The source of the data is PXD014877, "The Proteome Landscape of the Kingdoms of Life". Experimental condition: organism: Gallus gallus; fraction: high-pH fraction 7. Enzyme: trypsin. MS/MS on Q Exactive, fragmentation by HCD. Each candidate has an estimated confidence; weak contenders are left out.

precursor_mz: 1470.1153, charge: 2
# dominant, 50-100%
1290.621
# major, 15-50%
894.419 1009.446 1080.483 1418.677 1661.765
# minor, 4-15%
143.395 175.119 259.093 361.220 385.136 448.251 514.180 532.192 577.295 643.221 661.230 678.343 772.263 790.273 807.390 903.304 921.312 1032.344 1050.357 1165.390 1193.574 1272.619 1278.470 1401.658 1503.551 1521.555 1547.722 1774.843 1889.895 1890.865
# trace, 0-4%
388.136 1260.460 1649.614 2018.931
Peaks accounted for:
y1 175.119
internal EE 259.093
y3 361.220
b4-H2O 385.136
internal EEE 388.136
y4 448.251
b5-H2O 514.180
b5 532.192
y5 577.295
b6-H2O 643.221
b6 661.230
y6 678.343
b7-H2O 772.263
b7 790.273
y7 807.390
y8 894.419
b8-H2O 903.304
b8 921.312
y9 1009.446
b9-H2O 1032.344
b9 1050.357
y10 1080.483
b10 1165.390
y11 1193.574
b11-H2O 1260.460
y12-H2O 1272.619
b11 1278.470
y12 1290.621
y13-NH3 1401.658
y13 1418.677
b13-H2O 1503.551
b13 1521.555
y14 1547.722
b14 1649.614
y15 1661.765
y16 1774.843
y18 2018.931
Likeliest peptide: ESGEEEEMEDLNEQPLADSETESSVR, probability 99%
PTMs: none; Formula: C116H183N31O56S; Calculated monoisotopic mass: 2938.2146 Da; Backbone bonds with an ion: 20 of 25; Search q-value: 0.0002; Observed mass: 2938.216 Da